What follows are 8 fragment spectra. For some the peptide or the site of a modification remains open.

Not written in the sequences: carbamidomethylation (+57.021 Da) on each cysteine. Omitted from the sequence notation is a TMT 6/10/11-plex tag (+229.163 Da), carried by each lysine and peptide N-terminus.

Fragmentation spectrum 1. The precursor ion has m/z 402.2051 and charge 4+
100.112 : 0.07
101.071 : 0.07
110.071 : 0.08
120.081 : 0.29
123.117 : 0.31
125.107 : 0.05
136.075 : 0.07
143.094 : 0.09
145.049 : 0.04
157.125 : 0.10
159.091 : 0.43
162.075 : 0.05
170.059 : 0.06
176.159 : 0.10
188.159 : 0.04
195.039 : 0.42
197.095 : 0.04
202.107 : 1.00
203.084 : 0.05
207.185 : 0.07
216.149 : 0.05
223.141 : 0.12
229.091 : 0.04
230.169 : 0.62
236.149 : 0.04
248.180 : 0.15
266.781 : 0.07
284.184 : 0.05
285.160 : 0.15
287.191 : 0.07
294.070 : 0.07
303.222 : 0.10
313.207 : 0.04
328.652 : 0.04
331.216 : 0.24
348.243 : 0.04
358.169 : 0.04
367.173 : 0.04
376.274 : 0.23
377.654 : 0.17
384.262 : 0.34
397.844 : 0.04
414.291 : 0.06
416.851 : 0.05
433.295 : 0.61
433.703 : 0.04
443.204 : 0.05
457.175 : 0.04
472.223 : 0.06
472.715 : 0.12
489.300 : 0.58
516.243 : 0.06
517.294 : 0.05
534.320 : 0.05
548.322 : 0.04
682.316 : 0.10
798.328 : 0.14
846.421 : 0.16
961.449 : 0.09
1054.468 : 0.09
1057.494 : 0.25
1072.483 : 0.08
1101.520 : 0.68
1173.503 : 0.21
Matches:
#1 TWQDIFDGK with a calcium ion in place of two protons (+37.947 Da) (unlocalised)	90%
Fragment assignments:
100.112 : 0.07 (?)
101.071 : 0.07 (immonium Q)
110.071 : 0.08 (?)
120.081 : 0.29 (immonium F)
123.117 : 0.31 (?)
125.107 : 0.05 (?)
136.075 : 0.07 (?)
143.094 : 0.09 (?)
145.049 : 0.04 (?)
157.125 : 0.10 (?)
159.091 : 0.43 (immonium W)
162.075 : 0.05 (?)
170.059 : 0.06 (?)
176.159 : 0.10 (?)
188.159 : 0.04 (?)
195.039 : 0.42 (?)
197.095 : 0.04 (?)
202.107 : 1.00 (?)
203.084 : 0.05 (?)
207.185 : 0.07 (?)
216.149 : 0.05 (?)
223.141 : 0.12 (?)
229.091 : 0.04 (?)
230.169 : 0.62 (intact tag)
236.149 : 0.04 (?)
248.180 : 0.15 (?)
266.781 : 0.07 (?)
284.184 : 0.05 (?)
285.160 : 0.15 (?)
287.191 : 0.07 (?)
294.070 : 0.07 (?)
303.222 : 0.10 (a1+)
313.207 : 0.04 (?)
328.652 : 0.04 (?)
331.216 : 0.24 (b1+)
348.243 : 0.04 (?)
358.169 : 0.04 (y4-H2O++)
367.173 : 0.04 (y4++)
376.274 : 0.23 (y1+)
377.654 : 0.17 (?)
384.262 : 0.34 (?)
397.844 : 0.04 (?)
414.291 : 0.06 (?)
416.851 : 0.05 (?)
433.295 : 0.61 (y2+)
433.703 : 0.04 (?)
443.204 : 0.05 (?)
457.175 : 0.04 (?)
472.223 : 0.06 (y6-H2O++)
472.715 : 0.12 (y6-NH3++)
489.300 : 0.58 (a2+)
516.243 : 0.06 (?)
517.294 : 0.05 (b2+)
534.320 : 0.05 (?)
548.322 : 0.04 (?)
682.316 : 0.10 (?)
798.328 : 0.14 (?)
846.421 : 0.16 (y5+)
961.449 : 0.09 (y6+)
1054.468 : 0.09 (?)
1057.494 : 0.25 (?)
1072.483 : 0.08 (y7-NH3+)
1101.520 : 0.68 (?)
1173.503 : 0.21 (b7+)

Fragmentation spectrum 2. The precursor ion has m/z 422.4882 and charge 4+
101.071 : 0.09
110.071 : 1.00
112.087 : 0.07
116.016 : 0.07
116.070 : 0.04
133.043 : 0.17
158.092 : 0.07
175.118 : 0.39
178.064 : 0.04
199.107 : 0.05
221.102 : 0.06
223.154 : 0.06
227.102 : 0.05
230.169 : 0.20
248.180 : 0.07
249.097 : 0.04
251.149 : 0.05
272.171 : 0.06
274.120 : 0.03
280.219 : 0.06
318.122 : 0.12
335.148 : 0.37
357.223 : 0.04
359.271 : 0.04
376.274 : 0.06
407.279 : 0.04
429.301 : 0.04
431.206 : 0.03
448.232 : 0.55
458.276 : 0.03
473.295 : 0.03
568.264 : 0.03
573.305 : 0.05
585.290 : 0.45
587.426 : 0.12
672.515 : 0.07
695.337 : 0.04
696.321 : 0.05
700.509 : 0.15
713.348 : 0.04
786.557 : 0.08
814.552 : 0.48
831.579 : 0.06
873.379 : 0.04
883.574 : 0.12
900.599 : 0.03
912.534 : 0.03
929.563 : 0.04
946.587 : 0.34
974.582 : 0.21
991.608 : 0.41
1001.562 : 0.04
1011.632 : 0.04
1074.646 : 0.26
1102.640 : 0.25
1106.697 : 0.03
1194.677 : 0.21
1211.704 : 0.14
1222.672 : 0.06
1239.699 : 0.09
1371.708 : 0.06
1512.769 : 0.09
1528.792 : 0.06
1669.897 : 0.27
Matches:
#1 KLNCQHICR	99%
Fragment assignments:
101.071 : 0.09 (immonium Q)
110.071 : 1.00 (immonium H)
112.087 : 0.07 (immonium R-NH3)
116.016 : 0.07 (?)
116.070 : 0.04 (?)
133.043 : 0.17 (immonium C(cam))
158.092 : 0.07 (y1-NH3+)
175.118 : 0.39 (y1+)
178.064 : 0.04 (?)
199.107 : 0.05 (?)
221.102 : 0.06 (?)
223.154 : 0.06 (internal HI-CO)
227.102 : 0.05 (?)
230.169 : 0.20 (intact tag)
248.180 : 0.07 (?)
249.097 : 0.04 (?)
251.149 : 0.05 (internal HI)
272.171 : 0.06 (?)
274.120 : 0.03 (internal IC)
280.219 : 0.06 (?)
318.122 : 0.12 (y2-NH3+)
335.148 : 0.37 (y2+)
357.223 : 0.04 (?)
359.271 : 0.04 (?)
376.274 : 0.06 (?)
407.279 : 0.04 (?)
429.301 : 0.04 (?)
431.206 : 0.03 (y3-NH3+)
448.232 : 0.55 (y3+)
458.276 : 0.03 (?)
473.295 : 0.03 (?)
568.264 : 0.03 (y4-NH3+)
573.305 : 0.05 (?)
585.290 : 0.45 (y4+)
587.426 : 0.12 (b1+)
672.515 : 0.07 (a2+)
695.337 : 0.04 (?)
696.321 : 0.05 (y5-NH3+)
700.509 : 0.15 (b2+)
713.348 : 0.04 (y5+)
786.557 : 0.08 (a3+)
814.552 : 0.48 (b3+)
831.579 : 0.06 (?)
873.379 : 0.04 (y6+)
883.574 : 0.12 (?)
900.599 : 0.03 (?)
912.534 : 0.03 (?)
929.563 : 0.04 (?)
946.587 : 0.34 (a4+)
974.582 : 0.21 (b4+)
991.608 : 0.41 (?)
1001.562 : 0.04 (?)
1011.632 : 0.04 (?)
1074.646 : 0.26 (a5+)
1102.640 : 0.25 (b5+)
1106.697 : 0.03 (?)
1194.677 : 0.21 (?)
1211.704 : 0.14 (a6+)
1222.672 : 0.06 (b6-NH3+)
1239.699 : 0.09 (b6+)
1371.708 : 0.06 (?)
1512.769 : 0.09 (?)
1528.792 : 0.06 (?)
1669.897 : 0.27 (?)

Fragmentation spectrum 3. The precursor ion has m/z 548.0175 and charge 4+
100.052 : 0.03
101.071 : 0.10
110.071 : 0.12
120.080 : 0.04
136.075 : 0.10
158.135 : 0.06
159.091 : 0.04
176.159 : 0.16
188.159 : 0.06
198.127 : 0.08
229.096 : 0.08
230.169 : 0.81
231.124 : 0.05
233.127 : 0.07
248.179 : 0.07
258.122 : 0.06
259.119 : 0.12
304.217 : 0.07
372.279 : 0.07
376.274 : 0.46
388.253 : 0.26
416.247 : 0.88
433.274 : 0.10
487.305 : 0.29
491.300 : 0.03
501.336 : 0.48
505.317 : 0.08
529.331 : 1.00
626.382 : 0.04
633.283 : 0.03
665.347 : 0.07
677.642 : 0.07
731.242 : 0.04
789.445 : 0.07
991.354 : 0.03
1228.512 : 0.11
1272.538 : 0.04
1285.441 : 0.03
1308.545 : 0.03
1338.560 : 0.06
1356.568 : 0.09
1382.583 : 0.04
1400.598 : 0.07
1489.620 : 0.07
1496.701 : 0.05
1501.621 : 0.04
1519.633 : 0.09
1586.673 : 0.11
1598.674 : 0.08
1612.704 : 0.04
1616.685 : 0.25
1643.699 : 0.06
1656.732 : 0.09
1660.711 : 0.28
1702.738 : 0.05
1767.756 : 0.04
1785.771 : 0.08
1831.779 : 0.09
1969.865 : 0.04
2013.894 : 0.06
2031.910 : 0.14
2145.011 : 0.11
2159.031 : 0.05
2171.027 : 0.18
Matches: none found

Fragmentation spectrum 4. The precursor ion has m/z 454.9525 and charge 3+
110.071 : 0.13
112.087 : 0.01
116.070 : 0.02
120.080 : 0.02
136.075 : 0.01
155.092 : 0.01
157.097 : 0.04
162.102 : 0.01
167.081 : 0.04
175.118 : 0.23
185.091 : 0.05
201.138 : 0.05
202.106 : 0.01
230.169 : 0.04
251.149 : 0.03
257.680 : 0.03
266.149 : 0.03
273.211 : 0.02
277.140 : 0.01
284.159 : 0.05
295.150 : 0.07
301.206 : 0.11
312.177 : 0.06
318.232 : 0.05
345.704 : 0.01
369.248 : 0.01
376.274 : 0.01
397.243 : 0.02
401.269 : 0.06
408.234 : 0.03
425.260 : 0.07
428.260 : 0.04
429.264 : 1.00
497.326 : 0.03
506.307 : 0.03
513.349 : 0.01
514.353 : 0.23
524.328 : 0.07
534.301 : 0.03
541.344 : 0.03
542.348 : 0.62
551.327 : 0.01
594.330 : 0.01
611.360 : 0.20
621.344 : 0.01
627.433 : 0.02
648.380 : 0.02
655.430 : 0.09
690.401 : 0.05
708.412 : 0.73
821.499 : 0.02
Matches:
#1 AQILPSVLHR	99%
Fragment assignments:
110.071 : 0.13 (immonium H)
112.087 : 0.01 (immonium R-NH3)
116.070 : 0.02 (?)
120.080 : 0.02 (?)
136.075 : 0.01 (?)
155.092 : 0.01 (?)
157.097 : 0.04 (internal PS-CO)
162.102 : 0.01 (?)
167.081 : 0.04 (internal PS-H2O)
175.118 : 0.23 (y1+)
185.091 : 0.05 (internal PS)
201.138 : 0.05 (?)
202.106 : 0.01 (?)
230.169 : 0.04 (intact tag)
251.149 : 0.03 (internal LH)
257.680 : 0.03 (?)
266.149 : 0.03 (internal PSV-H2O)
273.211 : 0.02 (a1+)
277.140 : 0.01 (?)
284.159 : 0.05 (internal PSV)
295.150 : 0.07 (y2-NH3+)
301.206 : 0.11 (b1+)
312.177 : 0.06 (y2+)
318.232 : 0.05 (?)
345.704 : 0.01 (y6-H2O++)
369.248 : 0.01 (?)
376.274 : 0.01 (?)
397.243 : 0.02 (internal LPSV)
401.269 : 0.06 (a2+)
408.234 : 0.03 (y3-NH3+)
425.260 : 0.07 (y3+)
428.260 : 0.04 (?)
429.264 : 1.00 (b2+)
497.326 : 0.03 (?)
506.307 : 0.03 (?)
513.349 : 0.01 (?)
514.353 : 0.23 (a3+)
524.328 : 0.07 (y4+)
534.301 : 0.03 (internal PSVLH)
541.344 : 0.03 (?)
542.348 : 0.62 (b3+)
551.327 : 0.01 (?)
594.330 : 0.01 (y5-NH3+)
611.360 : 0.20 (y5+)
621.344 : 0.01 (?)
627.433 : 0.02 (a4+)
648.380 : 0.02 (?)
655.430 : 0.09 (b4+)
690.401 : 0.05 (y6-H2O+)
708.412 : 0.73 (y6+)
821.499 : 0.02 (y7+)

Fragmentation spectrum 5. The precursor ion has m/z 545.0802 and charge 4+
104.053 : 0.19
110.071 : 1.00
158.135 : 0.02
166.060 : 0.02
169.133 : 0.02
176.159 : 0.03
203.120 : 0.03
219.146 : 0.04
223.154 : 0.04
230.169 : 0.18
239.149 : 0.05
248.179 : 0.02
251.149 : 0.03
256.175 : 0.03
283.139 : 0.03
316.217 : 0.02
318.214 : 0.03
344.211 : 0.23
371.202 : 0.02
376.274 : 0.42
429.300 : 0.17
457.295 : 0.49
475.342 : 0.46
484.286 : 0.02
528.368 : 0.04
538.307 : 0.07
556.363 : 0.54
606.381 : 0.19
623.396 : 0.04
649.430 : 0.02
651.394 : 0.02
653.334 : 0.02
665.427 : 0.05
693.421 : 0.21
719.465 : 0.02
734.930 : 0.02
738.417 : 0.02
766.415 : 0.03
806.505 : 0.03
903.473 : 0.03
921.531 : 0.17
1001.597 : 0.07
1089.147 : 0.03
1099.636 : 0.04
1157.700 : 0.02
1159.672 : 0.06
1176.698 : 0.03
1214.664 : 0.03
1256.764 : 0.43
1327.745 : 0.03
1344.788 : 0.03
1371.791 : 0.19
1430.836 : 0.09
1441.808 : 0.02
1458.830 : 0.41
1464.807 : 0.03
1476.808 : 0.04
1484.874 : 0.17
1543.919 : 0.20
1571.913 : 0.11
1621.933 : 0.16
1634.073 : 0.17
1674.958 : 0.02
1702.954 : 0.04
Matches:
#1 NIVHLDVRPANLMVK	99%
Fragment assignments:
104.053 : 0.19 (immonium M)
110.071 : 1.00 (immonium H)
158.135 : 0.02 (?)
166.060 : 0.02 (?)
169.133 : 0.02 (?)
176.159 : 0.03 (?)
203.120 : 0.03 (?)
219.146 : 0.04 (?)
223.154 : 0.04 (internal HL-CO)
230.169 : 0.18 (intact tag)
239.149 : 0.05 (?)
248.179 : 0.02 (?)
251.149 : 0.03 (internal HL)
256.175 : 0.03 (internal VR)
283.139 : 0.03 (internal PAN)
316.217 : 0.02 (a1+)
318.214 : 0.03 (?)
344.211 : 0.23 (b1+)
371.202 : 0.02 (internal DVR)
376.274 : 0.42 (y1+)
429.300 : 0.17 (a2+)
457.295 : 0.49 (b2+)
475.342 : 0.46 (y2+)
484.286 : 0.02 (internal LDVR)
528.368 : 0.04 (a3+)
538.307 : 0.07 (?)
556.363 : 0.54 (b3+)
606.381 : 0.19 (y3+)
623.396 : 0.04 (?)
649.430 : 0.02 (?)
651.394 : 0.02 (?)
653.334 : 0.02 (?)
665.427 : 0.05 (a4+)
693.421 : 0.21 (b4+)
719.465 : 0.02 (y4+)
734.930 : 0.02 (?)
738.417 : 0.02 (?)
766.415 : 0.03 (?)
806.505 : 0.03 (b5+)
903.473 : 0.03 (?)
921.531 : 0.17 (b6+)
1001.597 : 0.07 (y7+)
1089.147 : 0.03 (prec++)
1099.636 : 0.04 (?)
1157.700 : 0.02 (y8+)
1159.672 : 0.06 (b8-NH3+)
1176.698 : 0.03 (b8+)
1214.664 : 0.03 (?)
1256.764 : 0.43 (y9+)
1327.745 : 0.03 (?)
1344.788 : 0.03 (b10+)
1371.791 : 0.19 (y10+)
1430.836 : 0.09 (a11+)
1441.808 : 0.02 (b11-NH3+)
1458.830 : 0.41 (b11+)
1464.807 : 0.03 (?)
1476.808 : 0.04 (?)
1484.874 : 0.17 (y11+)
1543.919 : 0.20 (a12+)
1571.913 : 0.11 (b12+)
1621.933 : 0.16 (y12+)
1634.073 : 0.17 (?)
1674.958 : 0.02 (a13+)
1702.954 : 0.04 (b13+)

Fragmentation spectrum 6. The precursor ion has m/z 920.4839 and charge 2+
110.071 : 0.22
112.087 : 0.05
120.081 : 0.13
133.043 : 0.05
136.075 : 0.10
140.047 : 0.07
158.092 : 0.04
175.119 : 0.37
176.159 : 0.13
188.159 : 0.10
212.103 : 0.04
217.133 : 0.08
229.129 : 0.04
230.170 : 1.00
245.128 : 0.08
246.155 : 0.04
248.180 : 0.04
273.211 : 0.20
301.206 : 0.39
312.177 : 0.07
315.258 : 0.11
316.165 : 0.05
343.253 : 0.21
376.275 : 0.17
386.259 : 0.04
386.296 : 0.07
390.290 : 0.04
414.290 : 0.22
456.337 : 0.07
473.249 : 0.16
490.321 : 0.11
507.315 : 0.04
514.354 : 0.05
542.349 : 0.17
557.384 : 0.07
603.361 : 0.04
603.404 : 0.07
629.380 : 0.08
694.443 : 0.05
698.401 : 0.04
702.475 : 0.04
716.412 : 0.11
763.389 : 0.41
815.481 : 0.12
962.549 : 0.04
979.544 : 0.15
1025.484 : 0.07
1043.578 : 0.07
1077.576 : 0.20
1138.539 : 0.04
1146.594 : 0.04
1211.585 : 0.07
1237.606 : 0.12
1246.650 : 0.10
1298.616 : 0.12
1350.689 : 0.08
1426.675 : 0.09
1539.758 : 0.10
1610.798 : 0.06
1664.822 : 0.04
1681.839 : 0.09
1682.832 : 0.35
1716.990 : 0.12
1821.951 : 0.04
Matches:
#1 ALQSSVFDCLPFAR	99%
Fragment assignments:
110.071 : 0.22 (?)
112.087 : 0.05 (immonium R-NH3)
120.081 : 0.13 (immonium F)
133.043 : 0.05 (immonium C(cam))
136.075 : 0.10 (?)
140.047 : 0.07 (?)
158.092 : 0.04 (y1-NH3+)
175.119 : 0.37 (y1+)
176.159 : 0.13 (?)
188.159 : 0.10 (?)
212.103 : 0.04 (?)
217.133 : 0.08 (internal PF-CO)
229.129 : 0.04 (y2-NH3+)
230.170 : 1.00 (intact tag)
245.128 : 0.08 (internal PF)
246.155 : 0.04 (y2+)
248.180 : 0.04 (?)
273.211 : 0.20 (a1+)
301.206 : 0.39 (b1+)
312.177 : 0.07 (?)
315.258 : 0.11 (?)
316.165 : 0.05 (internal PFA)
343.253 : 0.21 (?)
376.275 : 0.17 (?)
386.259 : 0.04 (?)
386.296 : 0.07 (a2+)
390.290 : 0.04 (?)
414.290 : 0.22 (b2+)
456.337 : 0.07 (?)
473.249 : 0.16 (y4-NH3+)
490.321 : 0.11 (?)
507.315 : 0.04 (?)
514.354 : 0.05 (a3+)
542.349 : 0.17 (b3+)
557.384 : 0.07 (?)
603.361 : 0.04 (y5+)
603.404 : 0.07 (?)
629.380 : 0.08 (b4+)
694.443 : 0.05 (?)
698.401 : 0.04 (b5-H2O+)
702.475 : 0.04 (?)
716.412 : 0.11 (b5+)
763.389 : 0.41 (y6+)
815.481 : 0.12 (b6+)
962.549 : 0.04 (b7+)
979.544 : 0.15 (?)
1025.484 : 0.07 (y8+)
1043.578 : 0.07 (?)
1077.576 : 0.20 (b8+)
1138.539 : 0.04 (?)
1146.594 : 0.04 (?)
1211.585 : 0.07 (y10+)
1237.606 : 0.12 (b9+)
1246.650 : 0.10 (?)
1298.616 : 0.12 (y11+)
1350.689 : 0.08 (b10+)
1426.675 : 0.09 (y12+)
1539.758 : 0.10 (y13+)
1610.798 : 0.06 (?)
1664.822 : 0.04 (?)
1681.839 : 0.09 (?)
1682.832 : 0.35 (?)
1716.990 : 0.12 (?)
1821.951 : 0.04 (?)

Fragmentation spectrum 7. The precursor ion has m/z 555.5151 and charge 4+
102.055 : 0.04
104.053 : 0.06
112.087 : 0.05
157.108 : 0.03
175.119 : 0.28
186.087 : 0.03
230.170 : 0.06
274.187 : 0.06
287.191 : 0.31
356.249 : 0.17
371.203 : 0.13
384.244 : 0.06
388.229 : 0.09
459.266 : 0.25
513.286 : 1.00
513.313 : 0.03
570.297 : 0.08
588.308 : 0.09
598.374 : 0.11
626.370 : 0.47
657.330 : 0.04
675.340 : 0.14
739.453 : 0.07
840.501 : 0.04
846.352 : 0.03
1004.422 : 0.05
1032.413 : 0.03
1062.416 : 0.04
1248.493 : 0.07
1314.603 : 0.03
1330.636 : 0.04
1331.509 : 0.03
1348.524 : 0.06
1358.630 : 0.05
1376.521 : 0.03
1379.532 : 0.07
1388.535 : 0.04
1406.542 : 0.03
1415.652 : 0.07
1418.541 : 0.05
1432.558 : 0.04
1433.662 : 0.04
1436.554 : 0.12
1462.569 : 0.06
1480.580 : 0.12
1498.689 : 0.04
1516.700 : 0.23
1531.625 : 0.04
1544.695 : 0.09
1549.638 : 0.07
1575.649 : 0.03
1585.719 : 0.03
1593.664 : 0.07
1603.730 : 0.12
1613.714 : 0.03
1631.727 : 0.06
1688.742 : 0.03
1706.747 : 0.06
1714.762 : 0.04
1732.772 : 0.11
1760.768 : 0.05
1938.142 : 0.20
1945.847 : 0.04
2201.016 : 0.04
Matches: none found

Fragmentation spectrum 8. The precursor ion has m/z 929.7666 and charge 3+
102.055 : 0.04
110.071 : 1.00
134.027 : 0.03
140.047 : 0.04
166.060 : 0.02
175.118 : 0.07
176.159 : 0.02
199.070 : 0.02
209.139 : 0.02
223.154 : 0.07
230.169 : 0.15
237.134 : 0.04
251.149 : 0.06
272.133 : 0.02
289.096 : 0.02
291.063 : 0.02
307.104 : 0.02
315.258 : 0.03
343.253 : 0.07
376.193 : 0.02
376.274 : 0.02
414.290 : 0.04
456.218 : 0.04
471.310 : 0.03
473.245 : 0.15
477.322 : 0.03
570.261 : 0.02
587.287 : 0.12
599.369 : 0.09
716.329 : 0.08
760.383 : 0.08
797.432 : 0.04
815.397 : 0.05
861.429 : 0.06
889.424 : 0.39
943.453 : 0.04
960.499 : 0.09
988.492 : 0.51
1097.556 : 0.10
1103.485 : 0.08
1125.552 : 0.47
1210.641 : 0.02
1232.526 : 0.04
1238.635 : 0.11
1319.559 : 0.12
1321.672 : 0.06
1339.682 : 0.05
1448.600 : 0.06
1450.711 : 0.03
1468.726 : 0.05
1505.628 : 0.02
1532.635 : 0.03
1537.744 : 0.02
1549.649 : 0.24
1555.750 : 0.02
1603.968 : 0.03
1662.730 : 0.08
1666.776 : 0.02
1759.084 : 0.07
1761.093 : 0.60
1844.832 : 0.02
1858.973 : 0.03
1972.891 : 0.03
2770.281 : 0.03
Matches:
#1 LAGQ(deam)CEVHITESECQVENPSNR	95%
Fragment assignments:
102.055 : 0.04 (immonium E)
110.071 : 1.00 (immonium H)
134.027 : 0.03 (?)
140.047 : 0.04 (?)
166.060 : 0.02 (?)
175.118 : 0.07 (y1+)
176.159 : 0.02 (?)
199.070 : 0.02 (?)
209.139 : 0.02 (internal VH-CO)
223.154 : 0.07 (internal HI-CO)
230.169 : 0.15 (intact tag)
237.134 : 0.04 (internal VH)
251.149 : 0.06 (internal HI)
272.133 : 0.02 (y2-NH3+)
289.096 : 0.02 (internal CQ)
291.063 : 0.02 (?)
307.104 : 0.02 (?)
315.258 : 0.03 (a1+)
343.253 : 0.07 (b1+)
376.193 : 0.02 (y3+)
376.274 : 0.02 (?)
414.290 : 0.04 (b2+)
456.218 : 0.04 (y4-NH3+)
471.310 : 0.03 (b3+)
473.245 : 0.15 (y4+)
477.322 : 0.03 (?)
570.261 : 0.02 (y5-NH3+)
587.287 : 0.12 (y5+)
599.369 : 0.09 (?)
716.329 : 0.08 (y6+)
760.383 : 0.08 (b5+)
797.432 : 0.04 (?)
815.397 : 0.05 (y7+)
861.429 : 0.06 (a6+)
889.424 : 0.39 (b6+)
943.453 : 0.04 (y8+)
960.499 : 0.09 (a7+)
988.492 : 0.51 (b7+)
1097.556 : 0.10 (a8+)
1103.485 : 0.08 (y9+)
1125.552 : 0.47 (b8+)
1210.641 : 0.02 (a9+)
1232.526 : 0.04 (y10+)
1238.635 : 0.11 (b9+)
1319.559 : 0.12 (y11+)
1321.672 : 0.06 (b10-H2O+)
1339.682 : 0.05 (b10+)
1448.600 : 0.06 (y12+)
1450.711 : 0.03 (b11-H2O+)
1468.726 : 0.05 (b11+)
1505.628 : 0.02 (?)
1532.635 : 0.03 (y13-NH3+)
1537.744 : 0.02 (b12-H2O+)
1549.649 : 0.24 (y13+)
1555.750 : 0.02 (b12+)
1603.968 : 0.03 (?)
1662.730 : 0.08 (y14+)
1666.776 : 0.02 (b13-H2O+)
1759.084 : 0.07 (?)
1761.093 : 0.60 (?)
1844.832 : 0.02 (b14+)
1858.973 : 0.03 (?)
1972.891 : 0.03 (b15+)
2770.281 : 0.03 (?)

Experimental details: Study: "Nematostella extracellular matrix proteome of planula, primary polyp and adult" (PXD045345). The specimen is from Nematostella vectensis. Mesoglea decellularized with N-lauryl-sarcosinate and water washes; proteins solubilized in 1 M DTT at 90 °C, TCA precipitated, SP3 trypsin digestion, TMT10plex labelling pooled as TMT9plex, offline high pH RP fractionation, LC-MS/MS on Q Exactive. Protein cleavage by trypsin. The mass spectrometer was Q Exactive.